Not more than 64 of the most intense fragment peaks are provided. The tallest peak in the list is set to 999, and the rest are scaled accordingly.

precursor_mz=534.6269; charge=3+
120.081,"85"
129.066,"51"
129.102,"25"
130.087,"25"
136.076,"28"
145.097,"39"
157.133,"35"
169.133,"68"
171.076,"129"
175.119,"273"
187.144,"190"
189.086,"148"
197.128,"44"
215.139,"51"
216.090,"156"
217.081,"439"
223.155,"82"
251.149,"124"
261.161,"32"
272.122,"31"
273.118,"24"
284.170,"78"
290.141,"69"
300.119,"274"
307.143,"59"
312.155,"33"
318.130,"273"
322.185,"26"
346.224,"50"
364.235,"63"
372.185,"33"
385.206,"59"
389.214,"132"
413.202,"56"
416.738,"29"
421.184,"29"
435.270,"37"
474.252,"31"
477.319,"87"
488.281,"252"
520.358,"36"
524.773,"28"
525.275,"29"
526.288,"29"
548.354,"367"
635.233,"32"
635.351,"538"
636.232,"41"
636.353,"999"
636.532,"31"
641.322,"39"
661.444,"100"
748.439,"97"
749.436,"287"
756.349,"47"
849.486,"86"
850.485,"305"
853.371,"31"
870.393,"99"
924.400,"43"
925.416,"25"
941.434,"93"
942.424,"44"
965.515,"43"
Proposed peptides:
  HILLAIANDDELHK 99%
Elemental formula: C71H116N20O22 | Calculated mass: 1600.8573 Da | Error: +1.0 ppm
Explained peaks:
y1-H2O: 129.10
y1-NH3: 130.09
a2: 223.16
b2: 251.15
y2: 284.17
y5-H2O++: 312.16
b3-H2O: 346.22
b3: 364.24
b4: 477.32
a5: 520.36
y4: 526.29
b5: 548.35
y5: 641.32
b6: 661.44
y6: 756.35
y7-NH3: 853.37
y7: 870.39
y8-NH3: 924.40
y8: 941.43
Likely also present: TDTIFVVDR/2 at m/z 533.28, with y1 175.12, b2 217.08, b3 318.13, y3 389.21, y4 488.28, y5 635.35, y7 849.49

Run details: Enzymatic digestion was performed using trypsin. Setup: Q Exactive HF-X, HCD.